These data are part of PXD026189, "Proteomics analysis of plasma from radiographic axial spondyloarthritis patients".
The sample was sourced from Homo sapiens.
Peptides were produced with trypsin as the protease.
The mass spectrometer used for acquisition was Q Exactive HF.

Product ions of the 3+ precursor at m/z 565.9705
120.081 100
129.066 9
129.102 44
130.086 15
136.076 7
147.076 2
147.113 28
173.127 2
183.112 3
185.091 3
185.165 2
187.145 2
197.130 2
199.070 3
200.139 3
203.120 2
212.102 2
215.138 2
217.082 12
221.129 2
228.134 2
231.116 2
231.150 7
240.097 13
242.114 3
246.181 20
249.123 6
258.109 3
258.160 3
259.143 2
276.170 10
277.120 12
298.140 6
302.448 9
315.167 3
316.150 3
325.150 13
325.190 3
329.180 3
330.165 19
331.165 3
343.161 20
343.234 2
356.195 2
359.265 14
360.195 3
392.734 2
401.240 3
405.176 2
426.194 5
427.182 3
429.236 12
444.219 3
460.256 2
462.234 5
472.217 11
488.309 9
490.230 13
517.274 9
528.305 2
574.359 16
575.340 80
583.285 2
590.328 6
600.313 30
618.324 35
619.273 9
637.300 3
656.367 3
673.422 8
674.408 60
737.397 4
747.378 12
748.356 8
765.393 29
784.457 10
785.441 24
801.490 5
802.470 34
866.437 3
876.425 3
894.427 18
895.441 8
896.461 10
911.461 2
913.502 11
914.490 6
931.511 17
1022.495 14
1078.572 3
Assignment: KFPSGTFEQVSQ(deam)LVK
Assignment confidence: confident, 99%
Molecular formula: C78H122N18O24; Calculated monoisotopic mass: 1694.8879 Da; Mass error: +1.0 ppm; Matched intensity: 82%; Protein match: Vitamin D-binding protein (GC, P02774); Taxon: Homo sapiens
Annotated peaks: 120.081 immonium F | 129.102 y1-18 | 130.086 y1-17 | 147.113 y1 | 185.091 int. PS | 199.070 int. SQ(deam)-18 | 200.139 int. QV-28 | 217.082 int. SQ(deam) | 221.129 int. TF-28 | 228.134 int. QV | 240.097 int. EQ-18 | 242.114 int. PSG | 246.181 y2 | 249.123 int. TF | 258.109 int. EQ | 258.160 b2-18 | 259.143 b5(2+) | 276.170 b2 | 277.120 int. FE | 298.140 int. VSQ(deam)-18 | 315.167 int. QVS | 316.150 int. VSQ(deam) | 330.165 int. SQ(deam)L | 343.161 int. PSGT | 356.195 b3-17 | 359.265 y3 | 392.734 y7-18(2+) | 405.176 int. FEQ | 429.236 int. VSQ(deam)L | 460.256 b4 | 488.309 y4 | 490.230 int. PSGTF | 517.274 b5 | 575.340 y5 | 590.328 a6 | 600.313 b6-18 | 618.324 b6 | 619.273 int. PSGTFE | 674.408 y6 | 737.397 a7 | 747.378 b7-18 | 765.393 b7 | 784.457 y7-18 | 785.441 y7-17 | 802.470 y7 | 866.437 a8 | 876.425 b8-18 | 894.427 b8 | 913.502 y8-18 | 914.490 y8-17 | 931.511 y8 | 1022.495 b9 | 1078.572 y9